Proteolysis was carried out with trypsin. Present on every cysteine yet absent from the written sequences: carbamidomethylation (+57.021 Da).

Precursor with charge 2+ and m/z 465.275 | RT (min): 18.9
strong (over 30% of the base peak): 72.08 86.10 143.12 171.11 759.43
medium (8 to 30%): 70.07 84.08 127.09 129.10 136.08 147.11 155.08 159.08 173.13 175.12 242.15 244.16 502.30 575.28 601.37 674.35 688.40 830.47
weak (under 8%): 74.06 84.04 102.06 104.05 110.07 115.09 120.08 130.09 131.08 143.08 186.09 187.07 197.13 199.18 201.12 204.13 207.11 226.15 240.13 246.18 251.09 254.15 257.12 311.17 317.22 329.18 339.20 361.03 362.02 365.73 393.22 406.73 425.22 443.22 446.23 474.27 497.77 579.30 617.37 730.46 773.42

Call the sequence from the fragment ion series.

The uncharged mass of the precursor at m/z 465.275 (2+) is 928.535 Da.

y ladder (C-terminus first), start = water + proton (19.018):
y1 147.11: +128.09 = K
y2 246.18: +99.07 = V
y3 317.22: +71.04 = A
y5 502.30: +185.08 = a gap (could be A + N, or G + Q, in either order)
y6 601.37: +99.07 = V
y7 688.40: +87.03 = S
y8 759.43: +71.03 = A
y9 830.47: +71.04 = A
Step from the final y ion to the whole peptide (MH+): 99.07 = V

b-ion series, N-terminus onward, starting at 1.007 (a proton):
b2 171.11: +170.10 = a gap (could be A + V, or G + L/I, in either order)
b3 242.15: +71.04 = A
b4 329.18: +87.03 = S

Together the steps give VAASV<gap 185.08>AVK, with each open stretch written as its mass.

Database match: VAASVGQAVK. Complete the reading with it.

GQ weighs 185.080, for the gap of 185.08.
Its calculated mass is 928.534 Da, and the precursor gives 928.535.

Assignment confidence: 99%
Ions assigned:
Imm-V: 72.08
Imm-Q-NH3: 84.04
Imm-K-NH3: 84.08
internal AA-CO: 115.09
y1-H2O+: 129.10
y1-NH3+: 130.09
internal AS-CO: 131.08
internal AA: 143.08
a2+: 143.12
y1+: 147.11
internal AS: 159.08
b2+: 171.11
internal GQ: 186.09
b3+: 242.15
y2+: 246.18
internal GQA: 257.12
b4-H2O+: 311.17
y3+: 317.22
b4+: 329.18
y9-H2O++: 406.73
y5+: 502.30
y6+: 601.37
y7+: 688.40
y8+: 759.43
y9+: 830.47